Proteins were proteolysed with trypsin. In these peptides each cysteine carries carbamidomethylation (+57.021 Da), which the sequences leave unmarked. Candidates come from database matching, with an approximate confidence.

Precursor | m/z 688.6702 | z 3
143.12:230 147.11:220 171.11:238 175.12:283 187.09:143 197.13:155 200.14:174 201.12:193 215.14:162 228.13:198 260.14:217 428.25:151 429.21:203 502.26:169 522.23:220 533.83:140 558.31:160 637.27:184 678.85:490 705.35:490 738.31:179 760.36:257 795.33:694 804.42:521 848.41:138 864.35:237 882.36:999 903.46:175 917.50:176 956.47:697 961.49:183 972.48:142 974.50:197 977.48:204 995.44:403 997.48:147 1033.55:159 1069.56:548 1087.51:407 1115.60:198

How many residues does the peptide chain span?
The peptide is 19 residues long.

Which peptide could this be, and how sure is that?
IKEMEEPVLLSGTDGCGTK
Estimated confidence: confident, 99%

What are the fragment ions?
  147.11 y1
  522.23 y5
  637.27 y6
  738.31 y7
  795.33 y8
  882.36 y9
  995.44 y10
  502.26 b4
  760.36 b6
  429.21 b7++
  956.47 b8
  1069.56 b9
  864.35 y9-H2O
  197.13 int. PV
  201.12 int. LS

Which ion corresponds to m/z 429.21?
That peak, m/z 429.21, is b7++: the first 7 residues (IKEMEEP), charge 2+.